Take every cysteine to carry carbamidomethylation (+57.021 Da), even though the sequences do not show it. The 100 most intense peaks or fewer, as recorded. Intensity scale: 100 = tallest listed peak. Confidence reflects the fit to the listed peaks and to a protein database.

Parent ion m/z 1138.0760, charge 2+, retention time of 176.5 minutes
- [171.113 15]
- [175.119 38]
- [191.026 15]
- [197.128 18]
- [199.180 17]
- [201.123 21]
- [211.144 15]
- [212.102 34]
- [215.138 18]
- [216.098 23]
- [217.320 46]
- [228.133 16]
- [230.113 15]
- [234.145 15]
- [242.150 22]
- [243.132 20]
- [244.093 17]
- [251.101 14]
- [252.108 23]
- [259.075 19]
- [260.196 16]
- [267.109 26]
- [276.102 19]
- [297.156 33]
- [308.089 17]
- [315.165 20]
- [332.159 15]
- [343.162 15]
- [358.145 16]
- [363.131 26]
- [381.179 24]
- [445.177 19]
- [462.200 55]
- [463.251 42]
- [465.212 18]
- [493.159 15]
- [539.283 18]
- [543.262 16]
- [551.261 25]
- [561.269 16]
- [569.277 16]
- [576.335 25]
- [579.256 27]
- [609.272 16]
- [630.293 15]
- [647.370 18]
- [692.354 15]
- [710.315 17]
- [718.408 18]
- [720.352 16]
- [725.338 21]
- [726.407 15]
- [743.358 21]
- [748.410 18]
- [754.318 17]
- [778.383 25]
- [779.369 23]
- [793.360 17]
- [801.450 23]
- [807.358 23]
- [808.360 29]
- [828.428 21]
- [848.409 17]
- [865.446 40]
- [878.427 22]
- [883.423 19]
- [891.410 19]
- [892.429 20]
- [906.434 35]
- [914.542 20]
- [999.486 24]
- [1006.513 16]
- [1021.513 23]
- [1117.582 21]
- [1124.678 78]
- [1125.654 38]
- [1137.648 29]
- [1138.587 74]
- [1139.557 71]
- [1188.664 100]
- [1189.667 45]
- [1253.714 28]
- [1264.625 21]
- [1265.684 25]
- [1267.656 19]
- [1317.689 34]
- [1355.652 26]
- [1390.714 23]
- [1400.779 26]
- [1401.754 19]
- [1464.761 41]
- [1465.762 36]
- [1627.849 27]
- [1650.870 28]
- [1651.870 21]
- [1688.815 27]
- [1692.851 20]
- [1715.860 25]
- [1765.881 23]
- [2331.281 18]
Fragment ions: {"212.102": "internal GTA-H2O", "230.113": "internal GTA", "234.145": "y2", "242.150": "internal AIG", "297.156": "b3-H2O", "315.165": "b3", "363.131": "internal SQM[+15.9949]", "445.177": "b4-NH3", "462.200": "b4", "463.251": "y5", "543.262": "b5-H2O", "561.269": "b5", "576.335": "y6", "630.293": "b6-H2O", "647.370": "y7", "718.408": "y8", "793.360": "b7-H2O", "848.409": "y9-NH3", "865.446": "y9", "1188.664": "y12", "1189.667": "y12+i", "1253.714": "y13-CH4SO", "1400.779": "y14-CH4SO", "1464.761": "y14", "1465.762": "y14+i", "1627.849": "y15", "1650.870": "y16-CH4SO", "1651.870": "y16-CH4SO+i"}
Best match: VSQM[+15.9949]VSYFEPLIM[+15.9949]AAIGTASK
Certainty: confident, 99%
Mods: oxidation on M4 and oxidation on M13
Molecular formula: C101H163N23O32S2
Theoretical neutral mass: 2274.1276 Da
Explained intensity: 33%
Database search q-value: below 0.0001
From protein: Talin-1 isoform X1 (tln1, A0A8M2B1K5)
Protein positions: 1749-1769
Organism: Danio rerio
Neutral mass: 2274.137 Da
Order not shown by the fragments: V1-Q3, F8-E9, P10-I12, G17-A19, S20-K21

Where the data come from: The sample was obtained from Danio rerio. Conditions of this sample: material: whole brain homogenate. Digestion of the proteins employed trypsin. The mass spectrometer was Q Exactive.